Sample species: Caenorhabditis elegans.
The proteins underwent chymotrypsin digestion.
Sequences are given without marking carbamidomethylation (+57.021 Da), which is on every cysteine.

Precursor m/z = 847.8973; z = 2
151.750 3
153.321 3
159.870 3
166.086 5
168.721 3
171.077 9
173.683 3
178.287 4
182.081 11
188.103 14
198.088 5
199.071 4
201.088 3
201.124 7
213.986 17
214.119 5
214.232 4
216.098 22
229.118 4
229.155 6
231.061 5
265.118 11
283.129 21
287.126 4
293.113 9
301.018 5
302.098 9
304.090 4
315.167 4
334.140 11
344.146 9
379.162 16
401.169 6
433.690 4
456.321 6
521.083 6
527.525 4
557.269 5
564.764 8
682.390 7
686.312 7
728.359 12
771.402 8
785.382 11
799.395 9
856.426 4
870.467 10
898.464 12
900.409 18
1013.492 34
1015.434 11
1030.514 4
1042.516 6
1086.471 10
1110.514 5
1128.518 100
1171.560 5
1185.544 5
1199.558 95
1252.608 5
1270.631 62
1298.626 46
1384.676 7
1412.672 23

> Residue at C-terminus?
Tyrosine, Y.

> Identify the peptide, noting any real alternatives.
  IDDVERAVDDAVNTY (very strong)

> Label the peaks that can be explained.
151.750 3 none
153.321 3 none
159.870 3 none
166.086 5 none
168.721 3 none
171.077 9 none
173.683 3 none
178.287 4 none
182.081 11 y1
188.103 14 internal NT-28
198.088 5 internal NT-18
199.071 4 none
201.088 3 none
201.124 7 a2
213.986 17 none
214.119 5 internal VN
214.232 4 none
216.098 22 internal NT
229.118 4 b2
229.155 6 none
231.061 5 internal DD
265.118 11 y2-18
283.129 21 y2
287.126 4 none
293.113 9 none
301.018 5 none
302.098 9 internal DDA
304.090 4 none
315.167 4 internal VNT
334.140 11 none
344.146 9 b3
379.162 16 y3-18
401.169 6 internal AVDD
433.690 4 none
456.321 6 none
521.083 6 none
527.525 4 none
557.269 5 none
564.764 8 b10(2+)
682.390 7 none
686.312 7 none
728.359 12 b6
771.402 8 a7
785.382 11 none
799.395 9 b7
856.426 4 none
870.467 10 a8
898.464 12 b8
900.409 18 none
1013.492 34 b9
1015.434 11 none
1030.514 4 none
1042.516 6 none
1086.471 10 none
1110.514 5 b10-18
1128.518 100 b10
1171.560 5 a11
1185.544 5 none
1199.558 95 b11
1252.608 5 none
1270.631 62 a12
1298.626 46 b12
1384.676 7 a13
1412.672 23 b13

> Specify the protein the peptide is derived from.
T-complex protein 1 subunit theta (cct-8, Q9N358), residues 385 to 399.